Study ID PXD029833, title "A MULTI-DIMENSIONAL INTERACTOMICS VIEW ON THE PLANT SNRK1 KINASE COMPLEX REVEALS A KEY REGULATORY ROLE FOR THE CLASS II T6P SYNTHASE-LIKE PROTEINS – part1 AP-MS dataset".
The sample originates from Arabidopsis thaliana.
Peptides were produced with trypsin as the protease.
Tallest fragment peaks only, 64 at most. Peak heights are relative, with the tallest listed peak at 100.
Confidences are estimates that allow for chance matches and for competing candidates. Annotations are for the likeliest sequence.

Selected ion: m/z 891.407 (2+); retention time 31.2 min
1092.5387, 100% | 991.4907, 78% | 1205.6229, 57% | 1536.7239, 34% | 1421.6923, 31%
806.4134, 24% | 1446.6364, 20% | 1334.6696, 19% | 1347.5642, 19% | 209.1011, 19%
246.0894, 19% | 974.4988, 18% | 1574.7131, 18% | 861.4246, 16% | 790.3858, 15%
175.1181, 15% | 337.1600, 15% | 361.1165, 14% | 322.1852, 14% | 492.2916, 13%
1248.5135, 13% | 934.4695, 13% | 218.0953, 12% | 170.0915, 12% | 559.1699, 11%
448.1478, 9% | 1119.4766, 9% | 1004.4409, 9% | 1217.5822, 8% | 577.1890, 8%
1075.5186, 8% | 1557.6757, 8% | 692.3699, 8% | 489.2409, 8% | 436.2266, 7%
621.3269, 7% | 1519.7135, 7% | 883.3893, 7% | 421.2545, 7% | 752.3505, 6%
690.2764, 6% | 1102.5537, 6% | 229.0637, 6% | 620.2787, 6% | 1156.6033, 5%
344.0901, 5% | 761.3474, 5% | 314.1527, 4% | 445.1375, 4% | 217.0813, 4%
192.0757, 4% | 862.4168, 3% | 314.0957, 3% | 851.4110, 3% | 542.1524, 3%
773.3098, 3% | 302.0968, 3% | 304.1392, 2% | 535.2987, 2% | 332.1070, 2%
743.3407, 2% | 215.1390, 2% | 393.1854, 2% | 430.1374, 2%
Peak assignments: 175.1181 y1 | 322.1852 y2 | 421.2545 y3 | 492.2916 y4 | 621.3269 y5 | 692.3699 y6 | 806.4134 y7 | 934.4695 y8 | 991.4907 y9 | 1092.5387 y10 | 1205.6229 y11 | 1334.6696 y12 | 1421.6923 y13 | 1536.7239 y14 | 246.0894 b2 | 361.1165 b3 | 448.1478 b4 | 577.1890 b5 | 690.2764 b6 | 1075.5186 y10-NH3 | 229.0637 b2-NH3 | 344.0901 b3-NH3 | 430.1374 b4-H2O | 773.3098 b7-H2O | 218.0953 a2 | 215.1390 int LT | 217.0813 int SE | 314.0957 int DSE-H2O | 332.1070 int DSE
Peptide call: NMDSELTGQNAEAVFR 99%
Formula: C73H116N22O28S | Theoretical neutral mass: 1780.8050 Da | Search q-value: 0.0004 | Order not shown by the fragments: N1-M2
Likely co-fragmented peptide: GDYNNNQLAGLMAQDR, 2+, precursor 890.41. Ions: 489.2409 y4 | 620.2787 y5 | 790.3858 y7 | 861.4246 y8 | 974.4988 y9